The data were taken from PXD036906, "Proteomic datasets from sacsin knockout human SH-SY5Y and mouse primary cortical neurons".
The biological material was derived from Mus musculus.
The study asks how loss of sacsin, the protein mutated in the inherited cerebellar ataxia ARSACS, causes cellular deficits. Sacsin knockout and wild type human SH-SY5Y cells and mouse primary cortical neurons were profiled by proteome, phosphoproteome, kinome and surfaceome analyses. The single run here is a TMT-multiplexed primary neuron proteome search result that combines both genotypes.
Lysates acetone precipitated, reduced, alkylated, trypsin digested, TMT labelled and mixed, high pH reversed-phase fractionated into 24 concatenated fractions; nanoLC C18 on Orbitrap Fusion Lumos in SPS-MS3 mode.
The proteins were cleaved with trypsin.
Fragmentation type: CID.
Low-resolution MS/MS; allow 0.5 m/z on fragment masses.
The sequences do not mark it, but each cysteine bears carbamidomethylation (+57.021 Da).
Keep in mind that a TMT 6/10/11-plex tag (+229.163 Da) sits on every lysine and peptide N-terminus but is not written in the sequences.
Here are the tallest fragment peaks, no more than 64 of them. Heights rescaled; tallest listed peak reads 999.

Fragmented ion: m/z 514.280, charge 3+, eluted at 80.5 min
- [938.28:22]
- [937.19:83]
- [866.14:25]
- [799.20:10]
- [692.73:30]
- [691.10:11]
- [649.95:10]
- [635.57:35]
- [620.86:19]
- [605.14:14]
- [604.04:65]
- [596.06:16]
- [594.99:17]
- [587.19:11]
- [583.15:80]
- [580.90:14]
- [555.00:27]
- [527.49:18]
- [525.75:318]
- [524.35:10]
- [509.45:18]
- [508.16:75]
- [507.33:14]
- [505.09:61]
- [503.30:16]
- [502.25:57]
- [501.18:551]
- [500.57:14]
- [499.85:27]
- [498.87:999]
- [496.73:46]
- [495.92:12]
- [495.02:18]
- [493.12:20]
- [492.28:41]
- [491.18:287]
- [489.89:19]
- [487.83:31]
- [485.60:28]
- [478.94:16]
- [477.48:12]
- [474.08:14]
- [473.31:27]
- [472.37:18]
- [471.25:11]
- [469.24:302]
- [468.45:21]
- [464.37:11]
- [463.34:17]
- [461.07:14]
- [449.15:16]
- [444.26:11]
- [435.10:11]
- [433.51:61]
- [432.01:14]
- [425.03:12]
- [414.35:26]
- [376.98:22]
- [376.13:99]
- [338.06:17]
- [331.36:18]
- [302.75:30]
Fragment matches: {"376.13": "y1", "491.18": "y2", "604.04": "y3", "302.75": "y3^2", "496.73": "y7^2", "866.14": "b6", "433.51": "b6^2", "937.19": "b7", "469.24": "b7^2", "525.75": "b8^2", "583.15": "b9^2 or y9^2", "508.16": "parent-18^3", "605.14": "y3 13C", "938.28": "b7 13C"}
Candidates, best first:
- FN(+0.98)GSTEALDK (prob. 95%)
PTMs: deamidation on N2
Elemental formula: C62[13C]8H111N13[15N]2O23
Calculated monoisotopic mass: 1539.8186 Da
Intensity explained: 38%
Protein match: Neurabin-2 (Ppp1r9b, Q6R891)
Protein positions: 189-198
Order taken from the database: F1-G3, S4-E6